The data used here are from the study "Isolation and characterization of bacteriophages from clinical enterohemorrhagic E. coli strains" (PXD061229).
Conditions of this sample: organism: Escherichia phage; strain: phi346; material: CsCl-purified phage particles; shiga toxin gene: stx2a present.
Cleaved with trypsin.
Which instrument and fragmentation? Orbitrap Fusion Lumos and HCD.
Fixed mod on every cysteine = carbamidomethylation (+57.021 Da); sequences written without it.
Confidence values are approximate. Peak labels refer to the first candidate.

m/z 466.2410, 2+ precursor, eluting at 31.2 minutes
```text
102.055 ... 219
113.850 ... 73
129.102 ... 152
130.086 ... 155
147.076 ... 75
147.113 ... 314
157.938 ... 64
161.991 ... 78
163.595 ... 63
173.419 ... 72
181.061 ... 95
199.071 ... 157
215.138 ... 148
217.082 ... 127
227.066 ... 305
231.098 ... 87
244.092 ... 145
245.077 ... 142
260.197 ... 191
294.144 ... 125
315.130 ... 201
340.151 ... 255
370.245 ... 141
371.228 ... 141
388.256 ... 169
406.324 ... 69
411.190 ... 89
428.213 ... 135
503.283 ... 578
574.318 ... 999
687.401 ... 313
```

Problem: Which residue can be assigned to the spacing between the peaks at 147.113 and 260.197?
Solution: The step is 113.084; leucine or isoleucine (L/I) has residue mass 113.084 and matches it.

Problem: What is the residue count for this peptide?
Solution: Residues: 8.

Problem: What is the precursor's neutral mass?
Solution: Taking the proton mass 1.00728 off the m/z and then multiplying by 2 gives 930.467 Da.

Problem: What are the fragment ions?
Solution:
574.318 y5
503.283 y4
147.113 y1
687.401 y6
227.066 b2-H2O
340.151 b3-H2O
102.055 a1
315.130 int ADQ
260.197 y2
388.256 y3
130.086 y1-NH3
129.102 y1-H2O
244.092 int DQ
245.077 b2
371.228 y3-NH3
370.245 y3-H2O
428.213 int LADQ
217.082 a2
411.190 b4-H2O

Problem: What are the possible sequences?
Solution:
* EDLADQIK (near certain)

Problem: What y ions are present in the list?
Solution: y1, y2, y3, y4, y5 and y6.

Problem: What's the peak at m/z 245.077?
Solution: At m/z 245.077: b2, corresponding to the first 2 residues (ED), charge 1+.

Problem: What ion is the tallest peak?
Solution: What appears at m/z 574.318 is y5, namely the last 5 residues (ADQIK), charge 1+.